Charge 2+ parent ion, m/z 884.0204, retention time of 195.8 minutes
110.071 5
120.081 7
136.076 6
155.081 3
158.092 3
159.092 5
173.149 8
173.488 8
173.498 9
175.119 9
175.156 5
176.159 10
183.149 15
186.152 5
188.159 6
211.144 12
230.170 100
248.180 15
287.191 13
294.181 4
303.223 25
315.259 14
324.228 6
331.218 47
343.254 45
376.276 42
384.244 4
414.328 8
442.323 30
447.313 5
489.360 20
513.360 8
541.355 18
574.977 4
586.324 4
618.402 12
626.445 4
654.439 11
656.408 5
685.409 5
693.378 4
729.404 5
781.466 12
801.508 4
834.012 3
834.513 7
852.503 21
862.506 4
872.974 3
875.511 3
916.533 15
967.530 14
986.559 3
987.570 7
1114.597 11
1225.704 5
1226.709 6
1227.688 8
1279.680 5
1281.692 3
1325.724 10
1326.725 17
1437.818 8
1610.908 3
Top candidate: [+229.1629]-LVPGWTK[+100.0160]PITIGR, tentative, 40%; or another sequence or form, tentative, 60%
Neutral mass: 1766.026 Da
Peaks accounted for:
230.170,intact tag
343.254,b(1)
442.323,b(2)
315.259,a(1)
1325.724,y(11)
175.119,y(1)
414.328,a(2)
656.408,y(6)
159.092,imm. W
586.324,y(9)++
875.511,precursor-NH3++
158.092,y(1)-NH3

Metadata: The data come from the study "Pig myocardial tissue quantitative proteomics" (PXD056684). The sample originates from Sus scrofa domesticus. Sample details: strain: Large White; material: myocardial tissue. The protease here was trypsin. The measurements used Orbitrap Fusion as the mass spectrometer and HCD for fragmentation.